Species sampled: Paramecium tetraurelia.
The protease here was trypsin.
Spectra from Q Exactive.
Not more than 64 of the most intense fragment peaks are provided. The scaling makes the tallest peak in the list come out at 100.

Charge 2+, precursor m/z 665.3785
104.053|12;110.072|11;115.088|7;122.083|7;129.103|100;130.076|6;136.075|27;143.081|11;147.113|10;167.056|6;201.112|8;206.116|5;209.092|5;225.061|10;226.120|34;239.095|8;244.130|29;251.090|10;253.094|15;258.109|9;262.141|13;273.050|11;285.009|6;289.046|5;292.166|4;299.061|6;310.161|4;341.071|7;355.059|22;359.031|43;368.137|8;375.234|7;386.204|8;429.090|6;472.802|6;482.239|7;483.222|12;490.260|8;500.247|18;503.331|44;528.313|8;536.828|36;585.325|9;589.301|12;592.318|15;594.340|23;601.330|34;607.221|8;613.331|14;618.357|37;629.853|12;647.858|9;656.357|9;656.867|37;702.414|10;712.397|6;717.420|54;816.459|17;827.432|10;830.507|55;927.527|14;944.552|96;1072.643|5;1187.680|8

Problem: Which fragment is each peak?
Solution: 115.09 is a2, 129.10 is y1-H2O, 143.08 is b2, 147.11 is y1, 244.13 is internal-DK, 258.11 is b3, 386.20 is b4, 482.24 is b5-H2O, 483.22 is b5-NH3, 500.25 is b5, 503.33 is y4, 528.31 is y9-NH3^2+, 536.83 is y9^2+, 585.33 is y10-H2O^2+, 592.32 is b11^2+, 594.34 is y10^2+, 601.33 is y5-NH3, 613.33 is b6, 618.36 is y5, 629.85 is y11^2+, 656.87 is precursor-NH3^2+, 712.40 is b7, 717.42 is y6, 827.43 is b8, 830.51 is y7, 927.53 is y8-NH3, 944.55 is y8, 1072.64 is y9, 1187.68 is y10

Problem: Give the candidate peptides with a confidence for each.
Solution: AADKNLVDSLRK [near certain, 99%]